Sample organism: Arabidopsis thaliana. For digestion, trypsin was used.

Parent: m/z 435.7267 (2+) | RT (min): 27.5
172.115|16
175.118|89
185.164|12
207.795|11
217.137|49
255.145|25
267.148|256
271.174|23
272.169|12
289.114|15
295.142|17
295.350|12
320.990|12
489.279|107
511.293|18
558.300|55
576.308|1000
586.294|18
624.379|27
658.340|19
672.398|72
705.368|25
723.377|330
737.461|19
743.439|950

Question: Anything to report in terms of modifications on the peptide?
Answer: No modification to report.

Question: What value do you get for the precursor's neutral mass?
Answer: In daltons, 869.439, from (m/z − 1.00728) × 2.

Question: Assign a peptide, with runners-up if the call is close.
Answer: FFSSNIR
Confidence: confident, 98%
Lower-ranked matches: none found

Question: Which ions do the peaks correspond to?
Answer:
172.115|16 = unknown
175.118|89 = y1
185.164|12 = unknown
207.795|11 = unknown
217.137|49 = unknown
255.145|25 = unknown
267.148|256 = a2
271.174|23 = y2-17
272.169|12 = unknown
289.114|15 = internal-SSN
295.142|17 = b2
295.350|12 = unknown
320.990|12 = unknown
489.279|107 = y4
511.293|18 = unknown
558.300|55 = y5-18
576.308|1000 = y5
586.294|18 = unknown
624.379|27 = unknown
658.340|19 = unknown
672.398|72 = unknown
705.368|25 = y6-18
723.377|330 = y6
737.461|19 = unknown
743.439|950 = unknown

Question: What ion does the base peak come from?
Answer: Ion y5 is the peak at m/z 576.308: the last 5 residues (SSNIR), charge 1+.

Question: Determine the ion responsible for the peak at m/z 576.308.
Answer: That peak, m/z 576.308, is y5: the last 5 residues (SSNIR), charge 1+.